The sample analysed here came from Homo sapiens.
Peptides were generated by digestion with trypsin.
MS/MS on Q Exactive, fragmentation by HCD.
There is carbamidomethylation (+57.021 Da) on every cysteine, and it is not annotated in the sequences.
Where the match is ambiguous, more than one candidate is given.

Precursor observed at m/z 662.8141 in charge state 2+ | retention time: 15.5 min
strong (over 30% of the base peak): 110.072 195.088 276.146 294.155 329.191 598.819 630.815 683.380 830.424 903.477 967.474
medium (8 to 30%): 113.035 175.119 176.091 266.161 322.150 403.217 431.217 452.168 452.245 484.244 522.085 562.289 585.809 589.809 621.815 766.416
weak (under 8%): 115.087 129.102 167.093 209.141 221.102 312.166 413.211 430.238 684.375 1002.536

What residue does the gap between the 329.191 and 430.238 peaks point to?
The gap comes to 101.047. The residue that fits is threonine (T), residue mass 101.048.

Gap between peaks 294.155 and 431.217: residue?
Between the peaks lies a gap of 137.062, matching histidine (H), for which the residue mass is 137.059.

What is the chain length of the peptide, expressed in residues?
12 residues.

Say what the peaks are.
110.072: imm. H; 167.093: a2; 175.119: y1; 195.088: b2; 266.161: a3; 276.146: b3-18; 294.155: b3; 312.166: y3-17; 329.191: y3; 403.217: a4; 413.211: b4-18; 430.238: y4; 431.217: b4; 484.244: y5-17; 630.815: p-64(2+); 683.380: y7-64; 967.474: y9-64

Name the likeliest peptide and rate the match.
#1 HGVHM[Oxidation]M[Oxidation]VATPGR	99%

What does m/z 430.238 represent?
At m/z 430.238 the ion is y4, which denotes the last 4 residues (TPGR), charge 1+.